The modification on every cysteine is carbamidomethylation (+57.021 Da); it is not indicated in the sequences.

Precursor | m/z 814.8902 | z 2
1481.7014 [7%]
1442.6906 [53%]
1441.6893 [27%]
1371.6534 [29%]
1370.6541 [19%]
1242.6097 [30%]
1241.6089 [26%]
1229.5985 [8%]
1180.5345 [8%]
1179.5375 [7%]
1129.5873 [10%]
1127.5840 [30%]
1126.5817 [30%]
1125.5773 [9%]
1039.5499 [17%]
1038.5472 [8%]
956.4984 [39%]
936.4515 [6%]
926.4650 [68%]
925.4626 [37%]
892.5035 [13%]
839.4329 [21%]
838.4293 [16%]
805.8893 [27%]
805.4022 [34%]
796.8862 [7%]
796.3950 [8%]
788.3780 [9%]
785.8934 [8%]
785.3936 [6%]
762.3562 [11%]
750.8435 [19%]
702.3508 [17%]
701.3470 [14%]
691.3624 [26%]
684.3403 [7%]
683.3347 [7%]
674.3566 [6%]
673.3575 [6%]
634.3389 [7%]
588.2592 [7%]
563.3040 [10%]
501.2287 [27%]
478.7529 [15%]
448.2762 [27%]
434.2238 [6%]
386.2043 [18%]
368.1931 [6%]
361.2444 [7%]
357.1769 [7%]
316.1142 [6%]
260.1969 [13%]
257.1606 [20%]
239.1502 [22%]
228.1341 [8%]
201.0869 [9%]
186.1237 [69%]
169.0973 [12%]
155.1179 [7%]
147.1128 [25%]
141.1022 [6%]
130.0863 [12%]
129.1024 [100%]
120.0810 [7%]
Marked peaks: 147.1128 y1; 434.2238 y4; 785.3936 y7; 750.8435 y14++; 129.1024 y1-H2O; 130.0863 y1-NH3; 805.8893 precursor-H2O++; 120.0810 Imm-F
Call: KPGTCSVNGFFGTEK (confidence 90%)
Modifications: only the fixed ones; Share of listed intensity explained: 17%; Cleavages seen: 4 of 14; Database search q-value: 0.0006; Observed mass: 1627.766 Da; Residues whose order the peaks leave open: P2-N8, G9-F11, G12-E14
Likely co-fragmented peptide: GKAEDSISFGADSTLK (2+, m/z 813.40): 186.1237 b2; 257.1606 b3; 260.1969 y2; 361.2444 y3; 386.2043 b4; 448.2762 y4; 501.2287 b5; 563.3040 y5; 588.2592 b6; 634.3389 y6; 691.3624 y7; 701.3470 b7; 788.3780 b8; 838.4293 y8; 925.4626 y9; 1038.5472 y10; 1125.5773 y11

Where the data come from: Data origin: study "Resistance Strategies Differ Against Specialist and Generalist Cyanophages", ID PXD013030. Sample conditions: organism: Synechococcus; treatment: cyanophage infection. The digest was prepared with trypsin. Run on Q Exactive, fragmented with HCD.